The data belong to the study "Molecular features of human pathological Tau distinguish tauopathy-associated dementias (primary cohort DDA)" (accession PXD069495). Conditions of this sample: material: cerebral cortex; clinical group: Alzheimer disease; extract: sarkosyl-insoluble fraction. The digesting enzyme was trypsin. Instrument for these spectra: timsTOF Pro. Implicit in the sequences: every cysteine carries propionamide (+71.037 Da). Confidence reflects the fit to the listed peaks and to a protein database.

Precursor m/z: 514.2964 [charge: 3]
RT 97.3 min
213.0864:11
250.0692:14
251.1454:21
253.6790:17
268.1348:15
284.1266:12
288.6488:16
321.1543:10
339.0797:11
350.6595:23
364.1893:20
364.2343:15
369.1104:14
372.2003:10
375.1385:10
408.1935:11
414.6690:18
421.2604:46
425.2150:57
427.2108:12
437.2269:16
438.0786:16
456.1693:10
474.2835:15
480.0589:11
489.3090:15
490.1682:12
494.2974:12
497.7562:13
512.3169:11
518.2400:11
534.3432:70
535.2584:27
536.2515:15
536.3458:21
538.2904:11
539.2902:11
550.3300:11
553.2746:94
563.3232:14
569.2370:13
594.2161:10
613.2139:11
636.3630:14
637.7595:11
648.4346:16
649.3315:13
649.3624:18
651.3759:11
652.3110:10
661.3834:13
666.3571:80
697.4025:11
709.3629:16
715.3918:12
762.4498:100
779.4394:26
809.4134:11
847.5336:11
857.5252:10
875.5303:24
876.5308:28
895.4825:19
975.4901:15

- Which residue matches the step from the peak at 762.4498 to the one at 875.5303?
  Observed difference: 113.0805. Matching residue: leucine or isoleucine (L/I). Residue mass: 113.0841.

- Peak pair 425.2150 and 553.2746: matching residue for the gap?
  The two peaks differ by 128.0596; this matches glutamine (Q), residue mass 128.0586.

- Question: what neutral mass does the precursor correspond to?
  It comes to 1539.867 Da, via (m/z − 1.00728) × 3.

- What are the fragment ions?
  425.2150 [y3] | 553.2746 [y4] | 666.3571 [y5] | 779.4394 [y6] | 251.1454 [b2] | 364.2343 [b3] | 421.2604 [b4] | 534.3432 [b5] | 762.4498 [b7] | 875.5303 [b8] | 321.1543 [y2-NH3] | 408.1935 [y3-NH3] | 535.2584 [y4-H2O] | 536.2515 [y4-NH3] | 268.1348 [y4-H2O++] | 649.3315 [y5-NH3] | 857.5252 [b8-H2O] | 550.3300 [b10-NH3++]

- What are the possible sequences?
  LHIGIIDILQSYR 99%

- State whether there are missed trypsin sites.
  It has none.

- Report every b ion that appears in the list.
  b2, b3, b4, b5, b7 and b8.